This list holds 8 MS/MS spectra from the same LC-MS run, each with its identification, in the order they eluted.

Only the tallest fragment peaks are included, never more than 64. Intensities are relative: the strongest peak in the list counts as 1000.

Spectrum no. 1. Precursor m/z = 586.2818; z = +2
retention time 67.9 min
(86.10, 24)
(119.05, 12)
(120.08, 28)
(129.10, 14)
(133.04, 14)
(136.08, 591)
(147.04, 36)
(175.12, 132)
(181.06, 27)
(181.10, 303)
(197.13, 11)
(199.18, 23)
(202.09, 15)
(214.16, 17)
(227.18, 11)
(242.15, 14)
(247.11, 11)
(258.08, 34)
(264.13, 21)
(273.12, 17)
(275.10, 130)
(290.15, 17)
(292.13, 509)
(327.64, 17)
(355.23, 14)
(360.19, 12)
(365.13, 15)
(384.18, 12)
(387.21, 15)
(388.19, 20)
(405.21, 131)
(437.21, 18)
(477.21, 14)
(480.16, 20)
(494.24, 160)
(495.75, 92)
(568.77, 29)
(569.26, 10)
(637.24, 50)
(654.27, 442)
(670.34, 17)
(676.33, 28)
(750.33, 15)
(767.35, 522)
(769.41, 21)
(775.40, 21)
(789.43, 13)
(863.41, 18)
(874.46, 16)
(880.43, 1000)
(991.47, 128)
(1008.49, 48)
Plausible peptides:
  YQLLC[Carbamidomethyl]GFDR | 0.99
Modified residues: carbamidomethylation on C5
Elemental formula: C52H78N14O15S
Measured neutral mass: 1170.549 Da
Stretches of unproven order: none
Peak labels: 86.10 (immonium L/I), 120.08 (immonium F), 133.04 (immonium C(cam)), 136.08 (immonium Y), 175.12 (y1), 199.18 (internal LL-28), 214.16 (internal QL-28), 227.18 (internal LL), 242.15 (internal QL), 264.13 (a2), 273.12 (y2-17), 275.10 (b2-17), 290.15 (y2), 292.13 (b2), 327.64 (y5^2+), 355.23 (internal QLL), 365.13 (internal C[Carbamidomethyl]GF), 384.18 (y6^2+), 387.21 (b3-18), 388.19 (b3-17), 405.21 (b3), 437.21 (y3), 477.21 (y4-17), 480.16 (internal C[Carbamidomethyl]GFD), 494.24 (y4), 495.75 (y8-18^2+), 637.24 (y5-17), 654.27 (y5), 750.33 (y6-17), 767.35 (y6), 863.41 (y7-17), 880.43 (y7), 991.47 (y8-17), 1008.49 (y8)
Apparently also in the isolation window: KDSPLEVIVVNDSGGVK, charge 3, m/z 585.99; its peaks: 670.34 (b6), 769.41 (b7), 775.40 (y8), 874.46 (y9)

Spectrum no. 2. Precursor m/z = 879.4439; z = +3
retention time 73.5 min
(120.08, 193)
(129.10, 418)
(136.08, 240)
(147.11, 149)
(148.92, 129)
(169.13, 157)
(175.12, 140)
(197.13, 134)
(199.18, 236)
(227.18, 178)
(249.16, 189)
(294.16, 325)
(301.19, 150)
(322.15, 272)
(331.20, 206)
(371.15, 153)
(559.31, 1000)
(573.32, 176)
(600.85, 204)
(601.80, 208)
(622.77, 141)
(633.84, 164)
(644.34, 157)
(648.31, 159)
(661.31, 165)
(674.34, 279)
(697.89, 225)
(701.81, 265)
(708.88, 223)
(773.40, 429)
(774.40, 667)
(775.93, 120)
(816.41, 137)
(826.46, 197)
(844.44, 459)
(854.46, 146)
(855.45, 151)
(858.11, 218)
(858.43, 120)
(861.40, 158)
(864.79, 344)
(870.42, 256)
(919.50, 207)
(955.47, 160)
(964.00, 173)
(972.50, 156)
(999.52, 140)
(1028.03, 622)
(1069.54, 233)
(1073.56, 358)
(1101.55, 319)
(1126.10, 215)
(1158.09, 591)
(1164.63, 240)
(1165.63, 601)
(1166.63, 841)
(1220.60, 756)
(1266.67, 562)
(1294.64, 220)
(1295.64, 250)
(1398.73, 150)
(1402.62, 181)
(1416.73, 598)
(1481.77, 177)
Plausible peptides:
  NSTTEKIPM[Oxidation]TTPVFTQAVDPDLSK | 0.90
Modified residues: oxidation on M9
Elemental formula: C114H186N28O41S
Measured neutral mass: 2635.310 Da
Stretches of unproven order: N1-K6, P8-T11, P12-F14, P20-S23
Peak labels: 120.08 (immonium F), 129.10 (y1-18), 147.11 (y1), 322.15 (b6-18^2+), 559.31 (y5), 601.80 (b11-18^2+), 644.34 (internal PVFTQA), 661.31 (b6), 674.34 (y6), 708.88 (y13^2+), 773.40 (y7), 774.40 (b7), 844.44 (y8), 858.11 (parent-64^3+), 955.47 (y9-17), 972.50 (y9), 1073.56 (y10), 1398.73 (y13-18), 1416.73 (y13)

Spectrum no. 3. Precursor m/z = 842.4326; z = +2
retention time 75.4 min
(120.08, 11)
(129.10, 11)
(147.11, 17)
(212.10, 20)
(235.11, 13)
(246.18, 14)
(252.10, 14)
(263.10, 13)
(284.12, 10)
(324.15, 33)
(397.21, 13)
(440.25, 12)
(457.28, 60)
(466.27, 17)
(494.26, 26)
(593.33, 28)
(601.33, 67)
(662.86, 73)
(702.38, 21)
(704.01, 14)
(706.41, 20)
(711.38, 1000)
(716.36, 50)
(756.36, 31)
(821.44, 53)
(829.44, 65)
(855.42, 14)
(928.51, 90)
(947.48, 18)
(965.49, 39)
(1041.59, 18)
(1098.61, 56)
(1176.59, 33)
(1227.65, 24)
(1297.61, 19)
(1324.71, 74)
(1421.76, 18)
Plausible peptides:
  FDPPEGIVIDGSPNVK | 0.99
Modified residues: none
Elemental formula: C76H118N18O25
Measured neutral mass: 1682.851 Da
Stretches of unproven order: F1-D2, G11-S12, P13-N14
Peak labels: 120.08 (immonium F), 129.10 (y1-18), 147.11 (y1), 212.10 (internal PN), 235.11 (a2), 246.18 (y2), 263.10 (b2), 284.12 (internal PEG), 324.15 (internal PPE), 397.21 (internal PEGI), 440.25 (y4-17), 457.28 (y4), 494.26 (internal PPEGI), 593.33 (internal PPEGIV), 601.33 (y6), 662.86 (y13^2+), 702.38 (y14-18^2+), 711.38 (y14^2+), 716.36 (y7), 756.36 (b7), 829.44 (y8), 855.42 (b8), 928.51 (y9), 1041.59 (y10), 1098.61 (y11), 1227.65 (y12), 1324.71 (y13), 1421.76 (y14)

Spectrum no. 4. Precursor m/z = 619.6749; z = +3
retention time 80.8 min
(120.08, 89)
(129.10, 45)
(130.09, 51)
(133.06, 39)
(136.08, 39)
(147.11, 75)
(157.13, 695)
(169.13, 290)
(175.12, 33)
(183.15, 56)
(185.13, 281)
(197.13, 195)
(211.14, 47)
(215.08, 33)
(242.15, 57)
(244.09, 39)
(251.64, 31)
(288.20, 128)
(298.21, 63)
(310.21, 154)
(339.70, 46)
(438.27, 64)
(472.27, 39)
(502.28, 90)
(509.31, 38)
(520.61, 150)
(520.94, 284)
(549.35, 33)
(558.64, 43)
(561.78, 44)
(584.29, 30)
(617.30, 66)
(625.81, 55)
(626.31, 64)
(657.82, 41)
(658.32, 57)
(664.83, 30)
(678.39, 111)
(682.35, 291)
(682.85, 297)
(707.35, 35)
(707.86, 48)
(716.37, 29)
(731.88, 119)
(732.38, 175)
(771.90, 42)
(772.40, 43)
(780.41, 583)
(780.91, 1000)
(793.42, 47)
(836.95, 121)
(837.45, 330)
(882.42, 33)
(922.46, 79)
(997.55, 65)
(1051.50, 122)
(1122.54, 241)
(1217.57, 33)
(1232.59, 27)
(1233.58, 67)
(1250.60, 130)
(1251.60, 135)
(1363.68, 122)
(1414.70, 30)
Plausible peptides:
  AILPVLQAEEDERFVK | 0.99
Modified residues: none
Elemental formula: C84H137N21O26
Measured neutral mass: 1856.003 Da
Stretches of unproven order: A1-I2, F14-V15
Peak labels: 120.08 (immonium F), 129.10 (y1-18), 130.09 (y1-17), 147.11 (y1), 157.13 (a2), 183.15 (internal LP-28), 185.13 (b2), 197.13 (y3^2+), 211.14 (internal LP), 242.15 (internal LQ), 298.21 (b3), 310.21 (internal LPV), 339.70 (y5^2+), 438.27 (internal PVLQ), 509.31 (internal PVLQA), 520.61 (y13^3+), 549.35 (y4), 561.78 (y9^2+), 617.30 (y10-17^2+), 625.81 (y10^2+), 626.31 (y10^2+ 13C), 678.39 (y5), 682.35 (y11^2+), 682.85 (y11^2+ 13C), 731.88 (y12^2+), 732.38 (y12^2+ 13C), 771.90 (y13-17^2+), 780.41 (y13^2+), 780.91 (y13^2+ 13C), 793.42 (y6), 836.95 (y14^2+), 922.46 (y7), 1051.50 (y8), 1122.54 (y9), 1232.59 (y10-18), 1233.58 (y10-17), 1250.60 (y10), 1251.60 (y10 13C), 1363.68 (y11)

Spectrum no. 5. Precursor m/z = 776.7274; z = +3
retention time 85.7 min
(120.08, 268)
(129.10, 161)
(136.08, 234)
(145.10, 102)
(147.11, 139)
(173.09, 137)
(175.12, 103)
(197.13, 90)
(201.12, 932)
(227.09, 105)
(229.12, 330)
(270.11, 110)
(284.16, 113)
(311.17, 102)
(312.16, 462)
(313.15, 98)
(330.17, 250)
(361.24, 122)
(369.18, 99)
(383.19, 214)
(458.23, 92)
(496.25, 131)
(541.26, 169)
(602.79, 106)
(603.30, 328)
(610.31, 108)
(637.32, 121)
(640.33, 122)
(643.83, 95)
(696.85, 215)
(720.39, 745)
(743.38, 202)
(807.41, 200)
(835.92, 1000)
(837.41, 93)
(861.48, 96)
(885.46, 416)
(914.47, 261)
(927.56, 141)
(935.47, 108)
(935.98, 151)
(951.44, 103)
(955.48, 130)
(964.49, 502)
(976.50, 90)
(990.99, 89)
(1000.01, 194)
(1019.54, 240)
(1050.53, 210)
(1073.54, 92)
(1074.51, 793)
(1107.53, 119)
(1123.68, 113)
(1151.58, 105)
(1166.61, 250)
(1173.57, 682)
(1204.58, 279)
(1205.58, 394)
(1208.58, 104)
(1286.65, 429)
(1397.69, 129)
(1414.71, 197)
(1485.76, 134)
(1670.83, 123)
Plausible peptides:
  DLTAGTVGGAAQLVC[Carbamidomethyl]GHPFDTIK | 0.99
Modified residues: carbamidomethylation on C15
Elemental formula: C101H162N28O33S
Measured neutral mass: 2327.160 Da
Stretches of unproven order: D1-L2, G9-A10, A11-Q12, G16-H17, P18-D20, T21-I22
Peak labels: 120.08 (immonium F), 129.10 (y1-18), 145.10 (internal TA-28), 147.11 (y1), 173.09 (internal TA), 201.12 (a2), 229.12 (b2), 312.16 (b3-18), 330.17 (b3), 361.24 (y3), 383.19 (b4-18), 458.23 (b5), 541.26 (b6-18), 640.33 (b7-18), 643.83 (y11^2+), 720.39 (y6), 743.38 (y13^2+), 807.41 (y15^2+), 835.92 (y16^2+), 885.46 (y17^2+), 935.98 (y18^2+), 955.48 (y19-18^2+), 964.49 (y19^2+), 990.99 (y20-18^2+), 1000.01 (y20^2+), 1050.53 (y21^2+), 1074.51 (y9), 1173.57 (y10), 1286.65 (y11), 1397.69 (b15-17), 1414.71 (b15), 1485.76 (y13), 1670.83 (y16)

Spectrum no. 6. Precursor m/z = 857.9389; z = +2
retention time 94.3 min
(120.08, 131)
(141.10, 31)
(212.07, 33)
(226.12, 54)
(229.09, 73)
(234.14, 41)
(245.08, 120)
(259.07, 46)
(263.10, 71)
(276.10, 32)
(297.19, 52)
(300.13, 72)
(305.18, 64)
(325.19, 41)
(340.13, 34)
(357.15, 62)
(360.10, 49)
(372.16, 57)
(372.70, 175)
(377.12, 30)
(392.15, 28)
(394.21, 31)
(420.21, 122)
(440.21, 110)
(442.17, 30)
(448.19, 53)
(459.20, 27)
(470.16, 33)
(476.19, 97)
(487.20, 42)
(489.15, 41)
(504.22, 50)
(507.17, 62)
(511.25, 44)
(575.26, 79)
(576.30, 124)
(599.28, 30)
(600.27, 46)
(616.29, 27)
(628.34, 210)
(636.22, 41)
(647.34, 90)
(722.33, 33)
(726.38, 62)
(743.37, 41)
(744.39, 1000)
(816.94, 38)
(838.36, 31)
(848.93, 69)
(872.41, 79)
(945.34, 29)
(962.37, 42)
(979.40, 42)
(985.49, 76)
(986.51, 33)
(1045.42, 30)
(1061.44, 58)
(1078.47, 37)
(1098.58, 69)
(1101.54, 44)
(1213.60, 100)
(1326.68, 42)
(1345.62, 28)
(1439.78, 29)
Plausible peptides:
  QM[Oxidation]LLDLLEDPNEIR | 0.99
Modified residues: oxidation on M2
Elemental formula: C73H123N19O26S
Measured neutral mass: 1713.863 Da
Stretches of unproven order: Q1-M2, P10-R14
Peak labels: 259.07 (b2-17), 276.10 (b2), 325.19 (b3-64), 372.16 (b3-17), 599.28 (b5-18), 600.27 (b5-17), 628.34 (y5), 743.37 (y6), 848.93 (parent-18^2+), 872.41 (y7), 985.49 (y8), 1098.58 (y9), 1213.60 (y10), 1326.68 (y11), 1439.78 (y12)

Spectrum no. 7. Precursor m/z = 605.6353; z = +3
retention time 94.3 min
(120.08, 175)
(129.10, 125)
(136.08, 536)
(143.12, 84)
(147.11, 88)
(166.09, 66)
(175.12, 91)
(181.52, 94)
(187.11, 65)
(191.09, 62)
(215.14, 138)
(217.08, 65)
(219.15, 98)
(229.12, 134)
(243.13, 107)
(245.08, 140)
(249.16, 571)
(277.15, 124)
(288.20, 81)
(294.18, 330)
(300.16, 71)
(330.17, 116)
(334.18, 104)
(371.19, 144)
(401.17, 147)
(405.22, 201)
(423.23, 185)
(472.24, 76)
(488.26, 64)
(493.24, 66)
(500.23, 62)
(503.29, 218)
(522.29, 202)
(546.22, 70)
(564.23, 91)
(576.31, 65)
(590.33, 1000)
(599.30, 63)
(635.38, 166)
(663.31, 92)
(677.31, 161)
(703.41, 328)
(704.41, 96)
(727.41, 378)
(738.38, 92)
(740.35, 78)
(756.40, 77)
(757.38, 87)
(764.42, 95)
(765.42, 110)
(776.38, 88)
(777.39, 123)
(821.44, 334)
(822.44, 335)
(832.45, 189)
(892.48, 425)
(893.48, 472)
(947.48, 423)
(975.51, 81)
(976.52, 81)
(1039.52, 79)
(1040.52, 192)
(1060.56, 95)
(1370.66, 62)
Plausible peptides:
  IYGLDDVM[Oxidation]AGELVEFK | 0.99
Modified residues: oxidation on M8
Elemental formula: C82H127N17O27S
Measured neutral mass: 1813.884 Da
Stretches of unproven order: I1-Y2, L4-D6
Peak labels: 120.08 (immonium F), 129.10 (y1-18), 136.08 (immonium Y), 147.11 (y1), 249.16 (a2), 277.15 (b2), 294.18 (y2), 300.16 (internal GEL), 334.18 (b3), 401.17 (internal GLDD), 405.22 (y3-18), 423.23 (y3), 522.29 (y4), 635.38 (y5), 677.31 (b6), 764.42 (y6), 776.38 (b7), 821.44 (y7), 822.44 (y7 13C), 892.48 (y8), 893.48 (y8 13C), 975.51 (y9-64), 1039.52 (y9)
Apparently also in the isolation window: IEQLNSAIDEISSQLR, charge 3, m/z 605.99; its peaks: 175.12 (y1), 243.13 (b2), 288.20 (y2), 371.19 (b3), 503.29 (y4), 590.33 (y5), 703.41 (y6), 832.45 (y7), 947.48 (y8), 1060.56 (y9)

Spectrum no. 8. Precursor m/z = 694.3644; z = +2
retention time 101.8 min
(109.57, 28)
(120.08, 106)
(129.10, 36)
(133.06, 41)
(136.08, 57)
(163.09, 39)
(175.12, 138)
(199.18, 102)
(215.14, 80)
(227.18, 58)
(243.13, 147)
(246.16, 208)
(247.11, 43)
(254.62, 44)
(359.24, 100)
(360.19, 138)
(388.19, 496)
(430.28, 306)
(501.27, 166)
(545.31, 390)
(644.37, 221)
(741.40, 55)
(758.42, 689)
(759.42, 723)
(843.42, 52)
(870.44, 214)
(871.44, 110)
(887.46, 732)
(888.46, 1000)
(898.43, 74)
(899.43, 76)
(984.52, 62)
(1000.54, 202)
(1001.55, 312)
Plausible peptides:
  [Gln->pyro-Glu]-QYLLENVDALAR | 0.99
Modified residues: cyclisation to pyroglutamate on the N-terminus
Elemental formula: C62H98N16O20
Measured neutral mass: 1386.714 Da
Stretches of unproven order: Q1-L3
Peak labels: 136.08 (immonium Y), 175.12 (y1), 199.18 (internal LL-28), 215.14 (internal LE-28), 227.18 (internal LL), 243.13 (internal LE), 246.16 (y2), 247.11 (a2), 359.24 (y3), 360.19 (a3), 388.19 (b3), 430.28 (y4), 501.27 (b4), 545.31 (y5), 644.37 (y6), 741.40 (y7-17), 758.42 (y7), 843.42 (b7), 887.46 (y8), 1000.54 (y9)

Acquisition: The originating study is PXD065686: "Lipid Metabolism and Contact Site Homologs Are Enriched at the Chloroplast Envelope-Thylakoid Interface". In terms of species, the sample is from Lathyrus oleraceus. Proteins were subjected to digestion with trypsin. Instrument | Orbitrap Eclipse.